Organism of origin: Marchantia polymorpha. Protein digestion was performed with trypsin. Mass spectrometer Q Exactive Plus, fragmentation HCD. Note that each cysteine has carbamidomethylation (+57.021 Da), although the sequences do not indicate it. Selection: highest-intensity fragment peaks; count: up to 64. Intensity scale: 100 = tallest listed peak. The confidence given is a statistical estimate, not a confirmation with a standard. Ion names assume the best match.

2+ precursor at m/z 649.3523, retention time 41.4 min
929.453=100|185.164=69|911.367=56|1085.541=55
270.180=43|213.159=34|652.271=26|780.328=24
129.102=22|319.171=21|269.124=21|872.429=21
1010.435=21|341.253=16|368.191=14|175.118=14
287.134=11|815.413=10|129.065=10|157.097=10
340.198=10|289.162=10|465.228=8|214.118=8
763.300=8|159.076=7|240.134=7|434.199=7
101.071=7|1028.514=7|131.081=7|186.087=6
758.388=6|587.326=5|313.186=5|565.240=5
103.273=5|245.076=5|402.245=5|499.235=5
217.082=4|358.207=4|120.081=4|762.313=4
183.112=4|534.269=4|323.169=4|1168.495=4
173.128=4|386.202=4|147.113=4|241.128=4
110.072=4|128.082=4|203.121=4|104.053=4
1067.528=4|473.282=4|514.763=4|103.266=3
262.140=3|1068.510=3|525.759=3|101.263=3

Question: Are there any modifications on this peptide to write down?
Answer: Nope.

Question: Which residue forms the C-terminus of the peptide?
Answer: It is arginine (R).

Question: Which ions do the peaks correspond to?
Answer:
y1 +R 175.12
y2 +N 289.16
y3 +I 402.25
y4 +A 473.28
y5 +N 587.33
y7 +GN 758.39
y8 +G 815.41
y9 +G 872.43
y10 +G 929.45
y10++ 465.23
y11 +V 1028.51
y11++ 514.76
y12 +G 1085.54
b2 +VI 213.16
b3 +G 270.18
y12-NH3 1068.51
a2 185.16
internal-GV-CO 129.10
internal-GV 157.10
internal-NA 186.09
internal-GVG 214.12

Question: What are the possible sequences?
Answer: VIGVGGGGNNAINR (confidence 0.99)

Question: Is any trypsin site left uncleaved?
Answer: Zero missed sites.